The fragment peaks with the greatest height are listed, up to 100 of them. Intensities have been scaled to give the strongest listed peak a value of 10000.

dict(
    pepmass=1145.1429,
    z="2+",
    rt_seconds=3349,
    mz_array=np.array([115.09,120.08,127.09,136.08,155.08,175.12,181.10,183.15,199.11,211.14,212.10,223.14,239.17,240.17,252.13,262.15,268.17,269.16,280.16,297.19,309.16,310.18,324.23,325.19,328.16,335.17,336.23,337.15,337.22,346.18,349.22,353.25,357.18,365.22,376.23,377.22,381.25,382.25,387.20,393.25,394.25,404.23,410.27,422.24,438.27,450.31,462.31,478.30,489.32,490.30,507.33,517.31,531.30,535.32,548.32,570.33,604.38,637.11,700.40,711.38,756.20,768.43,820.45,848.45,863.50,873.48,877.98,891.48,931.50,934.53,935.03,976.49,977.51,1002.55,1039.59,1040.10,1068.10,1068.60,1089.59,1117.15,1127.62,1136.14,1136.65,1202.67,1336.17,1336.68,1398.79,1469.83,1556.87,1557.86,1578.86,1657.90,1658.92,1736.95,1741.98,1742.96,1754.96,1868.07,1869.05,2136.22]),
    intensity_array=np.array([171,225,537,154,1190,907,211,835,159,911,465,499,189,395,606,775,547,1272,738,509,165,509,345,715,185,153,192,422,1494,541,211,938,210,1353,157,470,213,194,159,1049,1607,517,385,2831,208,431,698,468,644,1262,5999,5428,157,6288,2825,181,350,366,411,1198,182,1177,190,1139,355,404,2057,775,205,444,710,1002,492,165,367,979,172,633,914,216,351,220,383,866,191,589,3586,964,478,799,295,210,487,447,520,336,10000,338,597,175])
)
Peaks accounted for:
- y1, 175.12
- y4, 548.32
- y5, 711.38
- y6, 848.45
- y7, 976.49
- y8, 1089.59
- y9, 1202.67
- y11, 1398.79
- y12, 1469.83
- y13, 1556.87
- y14, 1657.90
- y15, 1754.96
- y15(2+), 877.98
- y16(2+), 934.53
- y18(2+), 1039.59
- y19(2+), 1068.10
- b2, 155.08
- b3, 212.10
- b4, 309.16
- b5, 422.24
- b6, 535.32
- b9, 820.45
- b10, 891.48
- b17, 1741.98
- y4-17, 531.30
- y15-18, 1736.95
- b5-18, 404.23
- b6-18, 517.31
- b10-18, 873.48
- a2, 127.09
- a5, 394.25
- a6, 507.33
- a10, 863.50
- precursor-18(2+), 1136.14
- internal-PT-18, 181.10
- internal-PL-28, 183.15
- internal-PT, 199.11
- internal-PL, 211.14
- internal-PGP, 252.13
- internal-GPL, 268.17
- internal-PLL, 324.23
- internal-PTSA, 357.18
- internal-PGPL, 365.22
- internal-GPLL, 381.25
- internal-PGPLL, 478.30
- imm(Y), 136.08
- y16(2+) iso1, 935.03
- precursor-18(2+) iso1, 1136.65
- y13 iso1, 1557.86
Putative IDs:
1) GPGPLLPTSAPVLLQHYPLYR: 0.99
Molecular formula: C109H169N27O27
Monoisotopic mass: 2288.2681 Da
Precursor error: +1.4 ppm
Source protein: Metallophosphoesterase 1 (MPPE1, Q53F39)
Organism: Homo sapiens
Precursor neutral mass: 2288.271 Da
Residues the ladder does not order: G1-P2, P11-V12, P18-Y20

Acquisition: The origin of the sample is Homo sapiens. Which fragmentation method? HCD.